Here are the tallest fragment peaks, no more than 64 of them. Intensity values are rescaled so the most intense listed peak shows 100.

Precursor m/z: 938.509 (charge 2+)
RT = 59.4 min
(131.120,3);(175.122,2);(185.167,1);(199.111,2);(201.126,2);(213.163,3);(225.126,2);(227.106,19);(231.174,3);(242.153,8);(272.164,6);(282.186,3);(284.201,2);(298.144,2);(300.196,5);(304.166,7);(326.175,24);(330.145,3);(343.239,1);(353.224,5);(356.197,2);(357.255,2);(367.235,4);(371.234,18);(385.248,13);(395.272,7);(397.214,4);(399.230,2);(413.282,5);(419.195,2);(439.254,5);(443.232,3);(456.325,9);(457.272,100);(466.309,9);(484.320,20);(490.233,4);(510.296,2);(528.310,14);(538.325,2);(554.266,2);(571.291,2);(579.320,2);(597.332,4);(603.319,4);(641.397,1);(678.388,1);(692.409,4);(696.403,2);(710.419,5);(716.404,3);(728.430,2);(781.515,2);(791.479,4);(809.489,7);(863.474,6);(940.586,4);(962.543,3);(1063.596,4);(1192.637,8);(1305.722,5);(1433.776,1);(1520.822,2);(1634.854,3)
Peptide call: LQNSQIETVFLLADER
Certainty: near certain, 99%
Formula: C82H134N22O28; Monoisotopic mass: 1874.9738 Da; Backbone bonds with an ion: 14 of 15; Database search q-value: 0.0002; Taxon: Carnobacterium divergens
Ion assignments: 175.122 [y1]; 304.166 [y2]; 419.195 [y3]; 490.233 [y4]; 603.319 [y5]; 716.404 [y6]; 863.474 [y7]; 962.543 [y8]; 1063.596 [y9]; 1192.637 [y10]; 1305.722 [y11]; 1433.776 [y12]; 1520.822 [y13]; 1634.854 [y14]; 242.153 [b2]; 356.197 [b3]; 443.232 [b4]; 571.291 [b5]; 225.126 [b2-NH3]; 554.266 [b5-NH3]

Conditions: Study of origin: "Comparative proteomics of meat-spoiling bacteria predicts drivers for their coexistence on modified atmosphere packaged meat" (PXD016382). Sample conditions: material: bacterial cells; medium: meat simulation medium; time: exponential growth phase. Proteins were proteolysed with trypsin. The instrument was Q Exactive HF-X, and the fragmentation method was HCD.